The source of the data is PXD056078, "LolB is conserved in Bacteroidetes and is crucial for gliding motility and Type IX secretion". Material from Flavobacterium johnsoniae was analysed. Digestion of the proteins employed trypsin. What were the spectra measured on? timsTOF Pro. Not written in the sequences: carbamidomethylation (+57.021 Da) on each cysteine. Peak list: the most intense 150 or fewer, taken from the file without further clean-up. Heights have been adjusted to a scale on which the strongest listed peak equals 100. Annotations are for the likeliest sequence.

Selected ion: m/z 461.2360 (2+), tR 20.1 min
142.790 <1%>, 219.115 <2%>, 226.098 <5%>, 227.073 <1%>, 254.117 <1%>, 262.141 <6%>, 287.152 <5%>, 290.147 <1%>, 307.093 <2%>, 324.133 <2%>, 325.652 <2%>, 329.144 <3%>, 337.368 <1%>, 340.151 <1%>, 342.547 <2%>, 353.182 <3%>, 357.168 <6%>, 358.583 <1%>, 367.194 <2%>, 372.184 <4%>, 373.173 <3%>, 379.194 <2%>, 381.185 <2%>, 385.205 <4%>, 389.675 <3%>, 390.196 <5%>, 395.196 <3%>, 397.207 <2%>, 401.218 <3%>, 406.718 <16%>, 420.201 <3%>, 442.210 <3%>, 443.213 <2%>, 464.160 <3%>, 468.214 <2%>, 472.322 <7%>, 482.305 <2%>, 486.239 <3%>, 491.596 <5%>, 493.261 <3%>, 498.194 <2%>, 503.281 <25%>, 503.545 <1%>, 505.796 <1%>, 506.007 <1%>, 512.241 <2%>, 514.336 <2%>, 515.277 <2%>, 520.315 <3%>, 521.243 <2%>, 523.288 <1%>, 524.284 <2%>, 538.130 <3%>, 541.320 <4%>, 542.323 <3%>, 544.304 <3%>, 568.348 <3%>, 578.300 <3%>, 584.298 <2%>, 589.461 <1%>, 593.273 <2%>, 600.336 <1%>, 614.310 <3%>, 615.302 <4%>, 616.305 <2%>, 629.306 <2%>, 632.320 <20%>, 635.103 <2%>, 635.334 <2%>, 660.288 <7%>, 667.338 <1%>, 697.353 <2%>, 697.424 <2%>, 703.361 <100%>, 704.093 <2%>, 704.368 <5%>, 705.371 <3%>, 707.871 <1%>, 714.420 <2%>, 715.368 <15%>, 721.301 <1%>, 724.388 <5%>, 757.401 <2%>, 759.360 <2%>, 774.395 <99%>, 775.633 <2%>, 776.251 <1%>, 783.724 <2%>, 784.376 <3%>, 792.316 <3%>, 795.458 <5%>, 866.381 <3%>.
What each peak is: 262.14 -> y2 +DK | 390.20 -> y3 +Q | 503.28 -> y4 +L | 632.32 -> y5 +E | 703.36 -> y6 +A | 774.40 -> y7 +A | 219.12 -> b2 +FA | 290.15 -> b3 +A | 372.18 -> y3-H2O | 373.17 -> y3-NH3 | 614.31 -> y5-H2O | 615.30 -> y5-NH3 | 379.19 -> y7-NH3++ | 385.21 -> internal AAEL | 616.31 -> y5-NH3 isotope | 704.37 -> y6 isotope | 705.37 -> y6 2nd isotope
Candidate peptides:
1) FAAELQDK, confident
Calculated mass: 920.4603 Da; Intensity explained: 58%; Observed mass: 920.457 Da; Stretches of unproven order: D7-K8